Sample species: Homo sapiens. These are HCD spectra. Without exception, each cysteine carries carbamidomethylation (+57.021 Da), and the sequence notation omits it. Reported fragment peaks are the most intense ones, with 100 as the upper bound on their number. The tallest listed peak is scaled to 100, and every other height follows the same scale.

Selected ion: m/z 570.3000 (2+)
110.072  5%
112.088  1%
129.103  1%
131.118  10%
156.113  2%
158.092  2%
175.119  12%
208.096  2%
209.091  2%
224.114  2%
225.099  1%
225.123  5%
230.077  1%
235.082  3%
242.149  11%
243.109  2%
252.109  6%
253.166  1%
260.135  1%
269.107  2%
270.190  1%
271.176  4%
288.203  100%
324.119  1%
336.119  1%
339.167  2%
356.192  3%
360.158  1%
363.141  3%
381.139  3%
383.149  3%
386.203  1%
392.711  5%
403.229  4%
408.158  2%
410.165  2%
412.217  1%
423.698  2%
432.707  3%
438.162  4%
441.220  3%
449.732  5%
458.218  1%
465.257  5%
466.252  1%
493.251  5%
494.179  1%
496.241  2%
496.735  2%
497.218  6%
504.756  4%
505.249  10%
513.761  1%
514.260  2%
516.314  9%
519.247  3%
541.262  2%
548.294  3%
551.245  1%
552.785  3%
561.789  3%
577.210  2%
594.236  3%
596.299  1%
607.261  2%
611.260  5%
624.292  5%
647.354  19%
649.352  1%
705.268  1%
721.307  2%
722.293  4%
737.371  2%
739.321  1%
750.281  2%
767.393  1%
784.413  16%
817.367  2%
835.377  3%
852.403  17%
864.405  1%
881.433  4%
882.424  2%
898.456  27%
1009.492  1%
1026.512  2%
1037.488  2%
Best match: LQNHMLDLR
Chance of being right: 90%
PTMs: none
Chemical formula: C48H82N16O14S
Precursor error: -5.5 ppm
Intensity explained: 78%
Bond coverage: 8 of 8
Protein: Glucokinase regulatory protein (GCKR, Q14397)
Protein positions: 501-509
Taxon: Homo sapiens
Order taken from the database: none
Peak assignments: imm. H at 110.072, imm. R-NH3 at 112.088, y1-NH3 at 158.092, y1 at 175.119, internal NH-CO at 224.114, b2-NH3 at 225.123, b2 at 242.149, internal QN at 243.109, internal NH at 252.109, internal HM at 269.107, y2-H2O at 270.190, y2-NH3 at 271.176, y2 at 288.203, b3-NH3 at 339.167, b3 at 356.192, internal MLD at 360.158, internal NHM at 383.149, y3-NH3 at 386.203, y6 2+ at 392.711, y3 at 403.229, y7-NH3 2+ at 441.220, y7 2+ at 449.732, a4 at 465.257, b4 at 493.251, internal HMLD at 497.218, y8-H2O 2+ at 504.756, y8-NH3 2+ at 505.249, y8 2+ at 513.761, y8 2+ isotope at 514.260, y4 at 516.314, precursor-NH3 2+ at 561.789, a5 at 596.299, b5-NH3 at 607.261, b5 at 624.292, y5 at 647.354, b6 at 737.371, y6-NH3 at 767.393, y6 at 784.413, b7-NH3 at 835.377, b7 at 852.403, y7-NH3 at 881.433, y7 at 898.456, y8-NH3 at 1009.492, y8 at 1026.512